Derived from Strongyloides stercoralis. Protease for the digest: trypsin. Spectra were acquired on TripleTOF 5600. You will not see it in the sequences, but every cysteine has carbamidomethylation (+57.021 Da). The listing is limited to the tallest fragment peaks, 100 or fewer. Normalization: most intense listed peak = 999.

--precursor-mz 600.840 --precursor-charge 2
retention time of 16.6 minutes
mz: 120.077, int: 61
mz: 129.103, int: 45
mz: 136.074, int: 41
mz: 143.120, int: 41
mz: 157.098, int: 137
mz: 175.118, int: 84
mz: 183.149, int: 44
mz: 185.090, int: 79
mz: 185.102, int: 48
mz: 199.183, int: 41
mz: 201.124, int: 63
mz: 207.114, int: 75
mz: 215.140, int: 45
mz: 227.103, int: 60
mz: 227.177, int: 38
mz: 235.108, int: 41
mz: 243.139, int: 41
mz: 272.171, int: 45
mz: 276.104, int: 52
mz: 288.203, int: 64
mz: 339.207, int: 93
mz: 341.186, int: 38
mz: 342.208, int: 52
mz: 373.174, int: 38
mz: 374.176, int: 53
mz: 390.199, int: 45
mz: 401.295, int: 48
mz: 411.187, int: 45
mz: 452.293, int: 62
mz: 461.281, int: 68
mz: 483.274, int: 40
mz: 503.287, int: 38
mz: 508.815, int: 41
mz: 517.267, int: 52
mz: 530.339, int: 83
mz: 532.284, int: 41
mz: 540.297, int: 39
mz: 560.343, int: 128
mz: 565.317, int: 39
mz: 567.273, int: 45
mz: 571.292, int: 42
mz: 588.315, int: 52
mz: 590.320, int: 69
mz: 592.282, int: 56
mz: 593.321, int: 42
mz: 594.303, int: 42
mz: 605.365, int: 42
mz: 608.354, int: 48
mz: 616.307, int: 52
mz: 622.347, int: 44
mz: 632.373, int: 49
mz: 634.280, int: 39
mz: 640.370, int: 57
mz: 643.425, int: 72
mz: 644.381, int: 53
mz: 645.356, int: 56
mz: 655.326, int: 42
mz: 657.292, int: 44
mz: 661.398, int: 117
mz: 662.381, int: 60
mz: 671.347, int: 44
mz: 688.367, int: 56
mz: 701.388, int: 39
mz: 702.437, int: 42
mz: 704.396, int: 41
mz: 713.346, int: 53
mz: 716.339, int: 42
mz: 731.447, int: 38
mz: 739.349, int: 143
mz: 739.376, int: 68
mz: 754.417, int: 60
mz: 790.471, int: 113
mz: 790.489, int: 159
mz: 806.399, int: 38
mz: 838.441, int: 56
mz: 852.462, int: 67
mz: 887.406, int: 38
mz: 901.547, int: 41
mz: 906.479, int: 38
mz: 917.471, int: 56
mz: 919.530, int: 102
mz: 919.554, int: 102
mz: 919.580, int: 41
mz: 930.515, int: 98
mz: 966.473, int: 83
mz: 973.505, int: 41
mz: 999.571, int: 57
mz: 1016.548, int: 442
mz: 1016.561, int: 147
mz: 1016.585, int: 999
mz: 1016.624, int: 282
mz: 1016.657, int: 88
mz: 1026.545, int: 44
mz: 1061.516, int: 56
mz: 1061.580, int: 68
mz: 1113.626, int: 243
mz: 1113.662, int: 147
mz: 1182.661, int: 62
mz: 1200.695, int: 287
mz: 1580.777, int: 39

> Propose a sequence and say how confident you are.
SPPEFIELIR (prob. 99%)

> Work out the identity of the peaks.
175.118: y1; 288.203: y2; 530.339: y4; 643.425: y5; 790.489: y6; 919.530: y7; 1016.585: y8; 1113.626: y9; 185.090: b2; 411.187: b4; 671.347: b6; 1026.545: b9; 999.571: y8-NH3; 157.098: a2; 503.287: int FIEL